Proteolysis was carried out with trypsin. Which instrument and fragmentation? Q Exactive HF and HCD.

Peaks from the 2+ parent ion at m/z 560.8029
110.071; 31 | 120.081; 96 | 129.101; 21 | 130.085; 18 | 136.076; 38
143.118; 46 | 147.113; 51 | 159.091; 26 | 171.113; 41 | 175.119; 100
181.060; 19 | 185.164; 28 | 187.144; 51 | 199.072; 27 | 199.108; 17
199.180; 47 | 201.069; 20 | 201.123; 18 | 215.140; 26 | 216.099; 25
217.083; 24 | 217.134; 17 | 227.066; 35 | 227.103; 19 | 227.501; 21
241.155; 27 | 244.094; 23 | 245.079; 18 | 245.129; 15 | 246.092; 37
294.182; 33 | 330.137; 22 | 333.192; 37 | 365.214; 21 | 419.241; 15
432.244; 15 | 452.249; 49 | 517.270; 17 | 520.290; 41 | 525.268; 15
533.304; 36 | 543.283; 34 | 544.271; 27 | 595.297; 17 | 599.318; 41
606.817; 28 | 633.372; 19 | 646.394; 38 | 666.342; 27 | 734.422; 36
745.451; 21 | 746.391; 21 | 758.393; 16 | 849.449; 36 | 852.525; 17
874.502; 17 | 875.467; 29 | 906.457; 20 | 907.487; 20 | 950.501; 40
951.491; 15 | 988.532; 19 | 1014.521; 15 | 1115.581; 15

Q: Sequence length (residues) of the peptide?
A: Peptide length = 10 residues.

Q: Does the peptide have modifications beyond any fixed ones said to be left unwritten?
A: Negative.

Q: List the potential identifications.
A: GLTDTLTMLR
ID confidence: almost certain

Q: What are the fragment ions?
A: a2+ = 143.12 | b2+ = 171.11 | y1+ = 175.12 | y3+ = 419.24 | y4+ = 520.29 | y5+ = 633.37 | y6+ = 734.42 | y7+ = 849.45 | y8+ = 950.50

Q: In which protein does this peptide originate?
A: KIAA1217 (KIAA1217, A0A3Q1N716), residues 809 to 818.

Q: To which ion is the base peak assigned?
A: The annotation at m/z 175.119 is y1+, which stands for the last residue (R), charge 1+.

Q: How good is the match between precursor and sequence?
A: Against the calculated m/z of 560.8052, the error is -4.1 ppm.

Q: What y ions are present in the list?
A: y1, y3, y4, y5, y6, y7 and y8.